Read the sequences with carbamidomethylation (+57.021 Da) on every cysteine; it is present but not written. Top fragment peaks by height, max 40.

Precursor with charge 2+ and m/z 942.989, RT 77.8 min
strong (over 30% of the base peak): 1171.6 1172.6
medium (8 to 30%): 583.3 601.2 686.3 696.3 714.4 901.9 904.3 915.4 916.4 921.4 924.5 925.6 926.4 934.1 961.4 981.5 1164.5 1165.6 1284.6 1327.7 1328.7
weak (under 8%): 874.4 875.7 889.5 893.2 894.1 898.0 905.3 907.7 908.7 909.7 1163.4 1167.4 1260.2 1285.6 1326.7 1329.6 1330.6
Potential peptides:
1. SGVEEVLPLGPLNEFER, 0.90
PTMs: none
Theoretical neutral mass: 1883.9629 Da
Matched intensity: 59%
Backbone bonds with an ion: 4 of 16
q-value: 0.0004
Neutral mass: 1883.963 Da
Order taken from the database: S1-V6, P8-L9, P11-R17
Peak assignments: b(6)-H2O+ (583.3); b(6)+ (601.2); a(7)+ (686.3); b(7)-H2O+ (696.3); b(7)+ (714.4); y(7)+ (904.3); y(7)+ M+1 (905.3); b(9)+ (924.5); precursor-H2O++ (934.1); y(8)+ (961.4); b(10)+ (981.5); y(10)+ (1171.6); y(10)+ M+1 (1172.6); y(11)+ (1284.6); y(11)+ M+1 (1285.6)

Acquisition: For digestion, trypsin was used. Fragmentation | CID. Fragments were measured at unit resolution, so match them within 0.5 m/z.